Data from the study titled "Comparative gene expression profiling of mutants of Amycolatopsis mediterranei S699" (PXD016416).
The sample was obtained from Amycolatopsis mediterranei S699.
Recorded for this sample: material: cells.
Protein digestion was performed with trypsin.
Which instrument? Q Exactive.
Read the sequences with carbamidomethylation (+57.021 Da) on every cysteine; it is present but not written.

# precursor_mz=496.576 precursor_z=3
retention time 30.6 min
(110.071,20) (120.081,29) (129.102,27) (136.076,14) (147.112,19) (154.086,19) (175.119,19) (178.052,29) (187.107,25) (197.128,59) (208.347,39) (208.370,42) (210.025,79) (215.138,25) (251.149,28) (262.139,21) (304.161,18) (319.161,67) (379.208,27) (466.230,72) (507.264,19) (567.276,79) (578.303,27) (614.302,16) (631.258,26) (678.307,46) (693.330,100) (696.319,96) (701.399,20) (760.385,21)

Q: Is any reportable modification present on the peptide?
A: No modifications to list.

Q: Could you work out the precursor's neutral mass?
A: 1486.706 Da, i.e. (m/z − 1.00728) × 3.

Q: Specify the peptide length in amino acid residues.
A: Its length is 14 residues.

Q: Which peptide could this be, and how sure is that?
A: {"LHQAGADVETFGDK": 0.99}

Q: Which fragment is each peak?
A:
  110.071 imm H
  120.081 imm F
  129.102 y1-H2O
  147.112 y1
  251.149 b2
  262.139 y2
  319.161 y3
  379.208 b3
  466.230 y4
  507.264 b5
  567.276 y5
  578.303 b6
  678.307 y6-H2O
  693.330 b7
  696.319 y6

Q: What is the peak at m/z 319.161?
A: At m/z 319.161 the ion is y3, which denotes the last 3 residues (GDK), charge 1+.

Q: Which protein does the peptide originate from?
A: UDP-N-acetylglucosamine 1-carboxyvinyltransferase (murA, A0A9R0P594), residues 267 to 280.

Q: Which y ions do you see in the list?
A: y1, y2, y3, y4, y5 and y6.

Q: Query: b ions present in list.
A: b2, b3, b5, b6 and b7.